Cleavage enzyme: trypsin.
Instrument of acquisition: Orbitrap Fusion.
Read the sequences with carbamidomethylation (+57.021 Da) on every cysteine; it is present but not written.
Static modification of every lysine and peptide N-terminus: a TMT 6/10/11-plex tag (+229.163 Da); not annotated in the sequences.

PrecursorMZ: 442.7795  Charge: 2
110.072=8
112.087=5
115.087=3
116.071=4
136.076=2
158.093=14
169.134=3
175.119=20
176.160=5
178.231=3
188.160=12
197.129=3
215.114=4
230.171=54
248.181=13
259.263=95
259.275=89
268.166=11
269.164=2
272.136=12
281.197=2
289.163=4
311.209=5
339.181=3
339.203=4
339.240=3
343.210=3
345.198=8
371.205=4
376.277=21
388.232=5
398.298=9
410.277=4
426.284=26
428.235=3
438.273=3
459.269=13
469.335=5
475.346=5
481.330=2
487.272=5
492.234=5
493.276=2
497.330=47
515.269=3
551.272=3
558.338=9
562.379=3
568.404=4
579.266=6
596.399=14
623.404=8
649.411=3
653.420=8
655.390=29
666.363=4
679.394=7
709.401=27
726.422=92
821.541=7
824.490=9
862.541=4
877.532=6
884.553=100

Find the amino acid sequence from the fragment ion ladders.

The precursor sits at m/z 442.7795 with charge 2+, so the neutral mass is 883.544 Da.

The y series goes from the C-terminus, and its starting value is water plus a proton (19.018):
y1 175.119: +156.101 = R
y? 289.163: +114.044 = tentatively N, or G + G
y? 388.232: +99.069 = V
y? 459.269: +71.037 = A
y? 558.338: +99.069 = V
From: last y ion; to: whole peptide (MH+); difference: 326.21 = P with the terminal +229.16

Start at 1.007 (a proton) and follow the b series from the N-terminus:
b? 497.330: +496.323 = residues left unassigned
b? 596.399: +99.069 = V
b? 653.420: +57.021 = G
(MH+ - H2O) less the final b ion: 213.12 = tentatively G + R, or N + V, order unknown

b 653.420 plus y 175.119 differs from the neutral mass plus two protons by 57.02 = G

The match is the peptide PVAVGGR. Its calculated mass is 883.544 Da.

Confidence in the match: secure, 99%
Assigned peaks:
precursor 884.553
tag ion 230.171
b3 497.330
y1 175.119
b4 596.399
y1-NH3 158.093
y5 459.269
y3-NH3 272.136
a2 398.298
y6 558.338
b5 653.420
a3 469.335
y4 388.232
immonium R-NH3 112.087
y4-NH3 371.205
y2-NH3 215.114
y3 289.163
a4 568.404